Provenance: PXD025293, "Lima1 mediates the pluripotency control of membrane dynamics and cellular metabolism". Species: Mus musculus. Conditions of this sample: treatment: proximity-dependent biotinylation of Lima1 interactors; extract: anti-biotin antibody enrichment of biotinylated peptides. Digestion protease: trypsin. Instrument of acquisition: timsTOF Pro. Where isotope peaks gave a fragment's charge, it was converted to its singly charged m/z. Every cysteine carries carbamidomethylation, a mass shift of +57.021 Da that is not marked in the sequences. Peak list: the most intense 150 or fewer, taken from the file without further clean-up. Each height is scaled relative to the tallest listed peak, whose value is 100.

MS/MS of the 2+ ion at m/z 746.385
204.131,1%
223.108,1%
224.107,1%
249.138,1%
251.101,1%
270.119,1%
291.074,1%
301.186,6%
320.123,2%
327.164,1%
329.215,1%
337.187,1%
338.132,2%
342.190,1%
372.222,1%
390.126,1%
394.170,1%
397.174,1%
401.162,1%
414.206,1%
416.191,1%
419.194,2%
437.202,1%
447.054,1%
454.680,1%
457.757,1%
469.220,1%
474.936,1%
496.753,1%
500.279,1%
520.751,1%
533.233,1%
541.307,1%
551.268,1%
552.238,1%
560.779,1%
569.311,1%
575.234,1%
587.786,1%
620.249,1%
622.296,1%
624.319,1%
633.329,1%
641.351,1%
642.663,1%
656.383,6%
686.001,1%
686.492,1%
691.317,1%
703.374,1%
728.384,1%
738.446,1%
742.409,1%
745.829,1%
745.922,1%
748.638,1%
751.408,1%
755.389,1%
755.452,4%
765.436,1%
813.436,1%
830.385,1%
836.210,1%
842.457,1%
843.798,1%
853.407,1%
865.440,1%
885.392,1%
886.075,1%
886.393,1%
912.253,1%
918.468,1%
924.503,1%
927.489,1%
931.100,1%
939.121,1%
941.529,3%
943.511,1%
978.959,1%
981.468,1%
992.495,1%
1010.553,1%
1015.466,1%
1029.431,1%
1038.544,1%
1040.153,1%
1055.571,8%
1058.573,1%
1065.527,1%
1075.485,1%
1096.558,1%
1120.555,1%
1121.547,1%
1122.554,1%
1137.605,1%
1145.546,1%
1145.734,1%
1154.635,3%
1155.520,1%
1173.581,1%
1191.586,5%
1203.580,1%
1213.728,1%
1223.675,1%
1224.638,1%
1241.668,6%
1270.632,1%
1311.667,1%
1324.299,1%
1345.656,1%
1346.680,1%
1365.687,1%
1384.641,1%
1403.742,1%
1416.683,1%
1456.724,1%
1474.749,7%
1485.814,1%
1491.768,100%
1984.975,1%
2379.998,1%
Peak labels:
- y2, 204.13
- y3, 301.19
- y4, 372.22
- y5, 500.28
- y6, 656.38
- y7, 755.45
- y8-NH3, 924.50
- y8, 941.53
- y9-NH3, 1038.54
- y9, 1055.57
- b12, 1345.66
Ranked matches:
- AYAMNWVRQAPGK (0.90)
Calculated mass: 1490.7453 Da | Matched intensity: 15% | Backbone bonds with an ion: 9 of 12 | Source protein: Anti-lipoteichoic acid heavy chain variable region (Q2VT24) | Neutral mass: 1490.755 Da | Specificity: one end was not made by the enzyme | Residues the ladder does not order: A1-M4